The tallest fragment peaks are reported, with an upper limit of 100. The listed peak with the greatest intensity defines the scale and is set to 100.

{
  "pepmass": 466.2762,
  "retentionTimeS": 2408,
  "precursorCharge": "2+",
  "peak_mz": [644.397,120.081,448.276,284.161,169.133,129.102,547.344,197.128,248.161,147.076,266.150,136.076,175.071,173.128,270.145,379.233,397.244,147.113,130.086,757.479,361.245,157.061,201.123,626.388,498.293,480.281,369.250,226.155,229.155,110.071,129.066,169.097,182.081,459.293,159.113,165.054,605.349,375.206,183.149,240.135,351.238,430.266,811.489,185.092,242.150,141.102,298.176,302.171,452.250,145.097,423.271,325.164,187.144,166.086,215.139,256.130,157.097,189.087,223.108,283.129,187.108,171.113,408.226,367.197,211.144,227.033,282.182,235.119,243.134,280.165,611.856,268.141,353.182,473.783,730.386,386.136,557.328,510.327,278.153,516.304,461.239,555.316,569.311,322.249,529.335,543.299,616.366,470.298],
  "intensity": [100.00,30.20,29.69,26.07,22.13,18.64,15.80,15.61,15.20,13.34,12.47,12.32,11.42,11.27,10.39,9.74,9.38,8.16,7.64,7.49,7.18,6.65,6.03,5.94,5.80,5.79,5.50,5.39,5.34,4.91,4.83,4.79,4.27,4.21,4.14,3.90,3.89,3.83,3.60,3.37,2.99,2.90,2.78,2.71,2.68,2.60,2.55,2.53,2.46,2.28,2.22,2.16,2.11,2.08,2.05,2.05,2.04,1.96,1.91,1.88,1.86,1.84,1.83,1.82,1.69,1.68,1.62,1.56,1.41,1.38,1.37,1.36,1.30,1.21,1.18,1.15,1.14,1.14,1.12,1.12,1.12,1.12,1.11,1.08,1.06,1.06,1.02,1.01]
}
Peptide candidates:
1) SSLPVSLTK (high)
PTMs: none | Formula: C41H74N10O14 | Calculated monoisotopic mass: 930.5386 Da | Backbone bonds with an ion: 7 of 8 | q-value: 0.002 | From protein: Transmembrane protein 45A (TMEM45A, Q9NWC5) | Location: 116-124 | Species: Homo sapiens | Residues the ladder does not order: none
Fragment ions: 129.102 = y1-H2O, 130.086 = y1-NH3, 147.076 = a2, 147.113 = y1, 157.061 = b2-H2O, 159.113 = internal-VS-CO, 169.097 = internal-VS-H2O, 169.133 = internal-PV-CO, 173.128 = internal-SL-CO, 175.071 = b2, 183.149 = internal-LP-CO, 187.108 = internal-VS, 187.144 = internal-LT-CO, 197.128 = internal-PV, 201.123 = internal-SL, 211.144 = internal-LP, 215.139 = internal-LT, 248.161 = y2, 266.150 = internal-PVS-H2O, 270.145 = b3-H2O, 280.165 = internal-SLP-H2O, 284.161 = internal-PVS, 298.176 = internal-SLP, 302.171 = internal-SLT, 361.245 = y3, 367.197 = b4-H2O, 397.244 = internal-SLPV, 430.266 = y4-H2O, 448.276 = y4, 498.293 = internal-PVSLT, 529.335 = y5-H2O, 547.344 = y5, 626.388 = y6-H2O, 644.397 = y6, 757.479 = y7

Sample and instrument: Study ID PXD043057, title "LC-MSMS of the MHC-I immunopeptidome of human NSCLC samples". The sample analysed here came from Homo sapiens. Recorded for this sample: material: lung tumor tissue; clinical group: non-small cell lung carcinoma; extract: MHC class I immunoprecipitation (W6/32), eluted peptides. Data were acquired on peptides that had not been treated with a protease. MS/MS acquired on orbitrap.